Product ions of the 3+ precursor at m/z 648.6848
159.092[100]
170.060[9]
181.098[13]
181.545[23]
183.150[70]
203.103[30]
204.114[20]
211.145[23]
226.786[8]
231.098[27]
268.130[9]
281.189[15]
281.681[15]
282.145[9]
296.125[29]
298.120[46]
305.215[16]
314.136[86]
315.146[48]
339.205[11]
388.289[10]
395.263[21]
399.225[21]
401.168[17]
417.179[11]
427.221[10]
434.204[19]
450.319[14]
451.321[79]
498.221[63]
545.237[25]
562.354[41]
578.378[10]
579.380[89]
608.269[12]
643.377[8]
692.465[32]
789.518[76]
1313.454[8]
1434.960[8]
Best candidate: TEWQPSPTDIPLQK[TMTpro]
Certainty: almost certain, 99%
Modifications: a TMTpro tag on K14
Chemical formula: C82[13C]7H139N19[15N]2O27
Calculated mass: 1943.0325 Da
Matched intensity: 79%
Bonds covered: 7 of 13
Source protein: Ankyrin-2 (Ank2, Q8C8R3)
Location: 3310-3323
Protein's organism: Mus musculus
Residues whose order the peaks leave open: T1-E2, P5-I10
Annotation: 451.321 (y1), 579.380 (y2), 692.465 (y3), 789.518 (y4), 395.263 (y4^2+), 231.098 (b2), 417.179 (b3), 545.237 (b4), 562.354 (y2-NH3), 281.681 (y2-NH3^2+), 643.377 (y9-NH3^2+), 203.103 (a2), 183.150 (int. IP-CO), 211.145 (int. IP), 282.145 (int. PSP), 296.125 (int. PTD-H2O), 314.136 (int. PTD), 315.146 (int. WQ), 339.205 (int. PLQ), 401.168 (int. SPTD), 427.221 (int. PTDI), 498.221 (int. PSPTD), 159.092 (Imm-W), 305.215 (intact tag)

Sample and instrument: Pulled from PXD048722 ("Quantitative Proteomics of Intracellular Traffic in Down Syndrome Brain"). Source organism: Mus musculus. The digesting enzyme was trypsin. Data were collected on Orbitrap Fusion.